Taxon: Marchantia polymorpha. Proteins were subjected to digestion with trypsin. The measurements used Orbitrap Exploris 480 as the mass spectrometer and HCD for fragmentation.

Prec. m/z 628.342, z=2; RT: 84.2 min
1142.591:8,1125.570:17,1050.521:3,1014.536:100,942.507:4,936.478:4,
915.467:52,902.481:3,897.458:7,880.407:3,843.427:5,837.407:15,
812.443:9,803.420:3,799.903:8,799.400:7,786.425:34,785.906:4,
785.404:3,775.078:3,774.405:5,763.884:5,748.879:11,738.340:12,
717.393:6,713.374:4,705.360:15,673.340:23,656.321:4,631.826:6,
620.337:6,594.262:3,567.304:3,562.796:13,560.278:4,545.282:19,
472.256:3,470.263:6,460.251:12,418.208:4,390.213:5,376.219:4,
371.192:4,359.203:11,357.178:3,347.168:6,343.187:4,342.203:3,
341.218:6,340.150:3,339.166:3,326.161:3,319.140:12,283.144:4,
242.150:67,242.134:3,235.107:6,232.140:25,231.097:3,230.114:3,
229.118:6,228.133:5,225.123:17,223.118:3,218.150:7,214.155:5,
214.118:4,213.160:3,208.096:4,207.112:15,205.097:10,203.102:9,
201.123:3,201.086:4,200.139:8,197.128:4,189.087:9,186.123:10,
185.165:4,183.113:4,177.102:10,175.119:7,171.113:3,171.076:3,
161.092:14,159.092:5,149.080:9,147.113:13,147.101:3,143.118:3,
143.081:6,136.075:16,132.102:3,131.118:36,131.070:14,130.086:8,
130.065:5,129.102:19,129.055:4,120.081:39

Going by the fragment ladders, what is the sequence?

Converting the precursor at m/z 628.342 (2+) to neutral mass gives 1254.669 Da.

The y series goes from the C-terminus, and its starting value is water plus a proton (19.018):
y2 203.102: +184.084 = a gap consistent with P + S
y3 359.203: +156.101 = R
y4 545.282: +186.079 = W
y5 673.340: +128.058 = Q
y6 786.425: +113.085 = L/I
y7 915.467: +129.042 = E
y8 1014.536: +99.069 = V
y9 1142.591: +128.055 = Q
The gap from the last y ion to the whole peptide (MH+) is 113.09, which corresponds to L/I

b ions in order from the N-terminus, measured from a proton (1.007):
b2 242.150: +241.143 = a gap consistent with L/I + Q
b3 341.218: +99.068 = V
b4 470.263: +129.045 = E

Partial sequence: LQVELQWR[gap 184.084]. L = Leu or Ile.

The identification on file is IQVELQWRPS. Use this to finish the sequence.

PS weighs 184.085, for the gap of 184.084.
Peptide mass: 1254.672 Da (calculated).

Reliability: confident
Fragment matches: 1014.536: y8 | 242.150: b2 | 915.467: y7 | 786.425: y6 | 673.340: y5 | 545.282: y4 | 225.123: b2-17 | 1125.570: y9-17 | 562.796: y9-18(2+) | 359.203: y3 | 203.102: y2 | 200.139: int(QV-28) | 1142.591: y9 | 897.458: y7-18 | 470.263: b4 | 341.218: b3 | 229.118: int(VE) | 159.092: imm(W) | 228.133: int(QV) | 214.155: a2 | 371.192: int(ELQ) | 343.187: int(WR) | 201.123: int(VE-28) | 567.304: b9-17(2+) | 357.178: int(QVE) | 342.203: int(VEL) | 339.166: int(QVE-18)